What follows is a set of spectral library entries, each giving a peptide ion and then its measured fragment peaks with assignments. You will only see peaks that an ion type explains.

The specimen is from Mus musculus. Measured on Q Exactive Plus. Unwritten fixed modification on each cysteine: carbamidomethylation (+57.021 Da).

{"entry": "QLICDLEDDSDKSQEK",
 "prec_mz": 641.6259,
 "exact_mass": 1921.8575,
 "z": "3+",
 "mz_values": [784.818, 635.622, 214.154, 276.064, 1051.450, 704.807, 389.148, 612.279, 647.292, 491.245, 147.112, 242.149, 1180.491, 619.339, 776.307, 821.398, 936.421, 133.043, 725.361, 590.747, 224.139, 216.097, 468.717, 526.231, 274.121, 1293.573, 411.203, 518.190, 581.746, 734.365, 854.409, 775.812, 523.548, 1408.607, 258.144],
 "intensity_values": [100, 93, 63, 46, 46, 44, 42, 40, 36, 35, 31, 30, 29, 26, 25, 24, 24, 23, 22, 22, 22, 21, 21, 17, 15, 14, 14, 13, 13, 13, 13, 13, 12, 12, 12],
 "assignment": ["y13++", "parent-H2O+++", "a2+", "int(CD)", "y9+", "y12++", "int(ICD)", "b5-H2O+", "y11++", "y4+", "y1+", "b2+", "y10+", "y5+", "y13-NH3++", "y7+", "y8+", "imm. C(cam)", "b6-H2O+", "y10++", "b2-H2O+", "int(SQ)", "y8++", "y9++", "int(IC)", "y11+", "y7++", "int(CDLE)", "y10-H2O++", "y6+", "b7-H2O+", "y13-H2O++", "y13+++", "y12+", "y2-H2O+"]}
Confidence: almost certain, 99%

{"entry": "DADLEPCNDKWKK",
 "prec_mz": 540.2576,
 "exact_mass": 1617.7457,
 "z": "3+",
 "mz_values": [159.076, 538.271, 187.071, 129.102, 201.123, 1075.534, 593.787, 302.098, 229.118, 147.113, 716.847, 130.086, 215.139, 275.207, 659.336, 487.160, 615.252, 243.133, 589.382, 978.479, 602.790, 818.455, 801.326, 529.759, 461.287, 258.090, 489.745, 358.162, 1058.501, 707.844, 558.311, 284.088],
 "intensity_values": [100, 85, 48, 45, 41, 38, 32, 31, 28, 23, 20, 12, 9, 8, 8, 8, 8, 8, 7, 7, 7, 7, 6, 6, 6, 5, 5, 4, 4, 4, 4, 3],
 "assignment": ["a2+", "y8++", "b2+", "y1-H2O+", "int(DL-CO)", "y8+", "y9-H2O++", "b3+", "int(DL)", "y1+", "y11++", "y1-NH3+", "int(LE-CO)", "y2+", "y10++", "int(PCND)", "int(PCNDK)", "int(LE)", "y4+", "y7+", "y9++", "y6+", "int(PCNDKW)", "y8-NH3++", "y3+", "int(PC)", "y7++", "int(DLE)", "y8-NH3+", "y11-H2O++", "int(DKWK)", "b3-H2O+"]}
Confidence: almost certain, 99%

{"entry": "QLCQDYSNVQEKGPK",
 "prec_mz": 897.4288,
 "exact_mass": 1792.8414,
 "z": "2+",
 "mz_values": [986.522, 1149.588, 301.186, 1264.614, 776.854, 214.154, 1552.706, 385.153, 129.102, 133.043, 429.280, 1392.677, 404.123, 402.180, 242.149, 686.386, 628.238, 899.497, 558.325, 785.454, 627.251, 244.165, 1375.639],
 "intensity_values": [100, 84, 83, 82, 81, 66, 65, 57, 56, 54, 46, 45, 43, 41, 40, 38, 35, 32, 31, 27, 25, 25, 23],
 "assignment": ["y9+", "y10+", "y3+", "y11+", "y13++", "a2+", "y13+", "b3-NH3+", "y1-H2O+", "imm. C(cam)", "y4+", "y12+", "int(CQD)", "b3+", "b2+", "y6+", "b5-NH3+", "y8+", "y5+", "y7+", "b5-H2O+", "y2+", "y12-NH3+"]}
Confidence: almost certain, 99%

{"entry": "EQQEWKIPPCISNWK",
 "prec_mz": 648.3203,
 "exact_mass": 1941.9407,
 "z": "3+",
 "mz_values": [501.245, 1001.482, 904.430, 240.097, 497.197, 258.108, 924.453, 368.154, 315.180, 159.091, 452.719, 534.265, 807.379, 683.274, 183.148, 428.264, 942.462, 147.112, 241.080, 1114.566, 669.299, 333.191, 211.143, 557.305, 701.284, 515.206, 984.463, 444.186, 257.123, 447.233],
 "intensity_values": [100, 94, 52, 39, 31, 28, 27, 24, 23, 23, 21, 17, 17, 16, 15, 12, 11, 10, 9, 9, 9, 9, 7, 7, 5, 5, 5, 5, 5, 5],
 "assignment": ["y8++", "y8+", "y7+", "b2-H2O+", "b4-H2O+", "b2+", "b7-H2O+", "b3-H2O+", "y2-H2O+", "imm. W", "y7++", "y4+", "y6+", "b5-H2O+", "int(IP-CO)", "int(WKI)", "b7+", "y1+", "b2-NH3+", "y9+", "int(PPCISN)", "y2+", "int(IP)", "int(EWKI)", "b5+", "b4+", "y8-NH3+", "int(QEW)", "int(QQ)", "y3+"]}
Confidence: almost certain, 99%